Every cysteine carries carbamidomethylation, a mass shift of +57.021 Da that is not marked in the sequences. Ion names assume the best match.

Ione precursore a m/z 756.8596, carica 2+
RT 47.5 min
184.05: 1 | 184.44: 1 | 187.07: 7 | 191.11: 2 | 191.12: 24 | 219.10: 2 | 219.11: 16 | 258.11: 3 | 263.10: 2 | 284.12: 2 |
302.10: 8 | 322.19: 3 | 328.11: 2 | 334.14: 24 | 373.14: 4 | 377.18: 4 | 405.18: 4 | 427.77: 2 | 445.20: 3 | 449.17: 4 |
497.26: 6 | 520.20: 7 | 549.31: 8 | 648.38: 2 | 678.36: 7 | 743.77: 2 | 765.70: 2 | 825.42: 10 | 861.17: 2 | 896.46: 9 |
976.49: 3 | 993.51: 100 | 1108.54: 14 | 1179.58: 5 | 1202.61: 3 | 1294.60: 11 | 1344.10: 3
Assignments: 322.19 (y2), 549.31 (y4), 678.36 (y5), 825.42 (y6), 896.46 (y7), 993.51 (y8), 497.26 (y8 2+), 1108.54 (y9), 1179.58 (y10), 1294.60 (y11), 219.11 (b2), 334.14 (b3), 405.18 (b4), 520.20 (b5), 976.49 (y8-NH3), 191.12 (a2), 377.18 (a4), 187.07 (internal-AD), 258.11 (internal-ADA), 284.12 (internal-ADP), 302.10 (internal-DAD), 373.14 (internal-ADAD), 445.20 (internal-PAFE)
Best candidate: FADADPAFENLFR
Estimated confidence: 99%
Mods: none | Chemical formula: C70H97N17O21 | Calculated monoisotopic mass: 1511.7045 Da | Intensity explained: 90% | Backbone bonds with an ion: 9 of 12 | Protein: Putative recessive suppressor of secretory protein (CTHT_0073800, G0SHY3) | Protein positions: 495-507 | Taxon: Chaetomium thermophilum | Neutral mass: 1511.705 Da | Order taken from the database: F1-A2, N10-L11, F12-R13

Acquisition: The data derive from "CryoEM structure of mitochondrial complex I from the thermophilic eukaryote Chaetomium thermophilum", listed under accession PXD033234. Derived from Thermochaetoides thermophila. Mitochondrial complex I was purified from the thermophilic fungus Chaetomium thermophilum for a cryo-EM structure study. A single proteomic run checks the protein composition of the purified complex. Experimental condition: material: purified mitochondrial complex I. The proteins were cleaved with trypsin. How were the spectra acquired? On Orbitrap Fusion Lumos, using HCD.